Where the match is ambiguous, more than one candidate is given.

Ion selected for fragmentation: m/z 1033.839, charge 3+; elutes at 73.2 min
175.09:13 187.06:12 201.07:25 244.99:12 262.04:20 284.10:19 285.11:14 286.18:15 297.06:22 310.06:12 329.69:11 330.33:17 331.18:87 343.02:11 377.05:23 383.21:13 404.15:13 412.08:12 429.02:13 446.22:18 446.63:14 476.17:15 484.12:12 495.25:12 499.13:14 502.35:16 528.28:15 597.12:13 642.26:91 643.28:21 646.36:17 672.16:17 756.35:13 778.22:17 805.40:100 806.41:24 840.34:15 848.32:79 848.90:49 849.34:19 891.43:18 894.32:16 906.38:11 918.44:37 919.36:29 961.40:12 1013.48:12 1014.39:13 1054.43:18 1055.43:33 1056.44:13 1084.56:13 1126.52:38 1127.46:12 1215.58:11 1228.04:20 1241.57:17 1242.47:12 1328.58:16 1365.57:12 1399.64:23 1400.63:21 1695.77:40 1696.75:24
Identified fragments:
m/z 175.09: y1
m/z 331.18: y3
m/z 446.22: y4
m/z 642.26: y6
m/z 805.40: y7
m/z 918.44: y8
m/z 1055.43: y9
m/z 1126.52: y10
m/z 1241.57: y11
m/z 1328.58: y12
m/z 1399.64: y13
m/z 1695.77: y16
m/z 848.32: y16++
m/z 906.38: y17++
m/z 1013.48: y19++
m/z 1228.04: y23++
m/z 646.36: b6
m/z 404.15: a4
m/z 528.28: y9++ or y5-NH3
m/z 643.28: y6 M+1
m/z 806.41: y7 M+1
m/z 1242.47: y11 M+1
m/z 1400.63: y13 M+1
m/z 1696.75: y16 M+1
Peptide candidates:
* GLNFDVSLEVSQDPAQASDAHIYPVDVGR (confidence 99%)
Modifications: none
Chemical formula: C135H207N37O47
Calculated mass: 3098.4945 Da
Backbone bonds with an ion: 15 of 28
Measured neutral mass: 3098.495 Da
Order not fixed by the main ion series: G1-V6, S7-V10, S11-Q12, P14-Q16, P24-V25, V27-G28

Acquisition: The protein sample was treated with trypsin for digestion. Fragmentation used: HCD. Low-resolution MS/MS; allow 0.5 m/z on fragment masses.